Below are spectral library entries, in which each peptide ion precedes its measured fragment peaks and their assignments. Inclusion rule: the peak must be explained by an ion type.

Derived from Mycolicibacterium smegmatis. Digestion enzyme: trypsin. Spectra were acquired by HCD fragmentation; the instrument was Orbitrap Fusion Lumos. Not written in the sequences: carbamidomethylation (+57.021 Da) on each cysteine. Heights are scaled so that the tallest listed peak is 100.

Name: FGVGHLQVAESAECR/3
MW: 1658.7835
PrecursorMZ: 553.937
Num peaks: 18
143.1171 21 int(VA-CO)
171.1120 21 int(VA)
175.1179 21 y1
201.0863 18 int(AE)
205.0964 12 b2
308.1695 16 int(GHL)
335.1487 52 y2
370.1957 15 b7^2+
464.1901 43 y3
498.2440 15 b5
535.2266 45 y4
622.2587 100 y5
733.2922 23 y6-H2O
739.3849 53 b7
751.2996 84 y6
822.3372 56 y7
838.4517 24 b8
921.4094 19 y8
Conf.: 0.99

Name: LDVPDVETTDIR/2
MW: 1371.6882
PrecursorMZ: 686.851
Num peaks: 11
213.0862 32 int(PD)
229.1175 41 b2
288.2021 78 y2
312.1544 26 int(DVP)
523.2604 75 y9^2+
572.7932 15 y10^2+
605.3234 33 y5
734.3669 44 y6
833.4346 31 y7
948.4574 26 y8
1045.5114 100 y9
Conf.: 0.99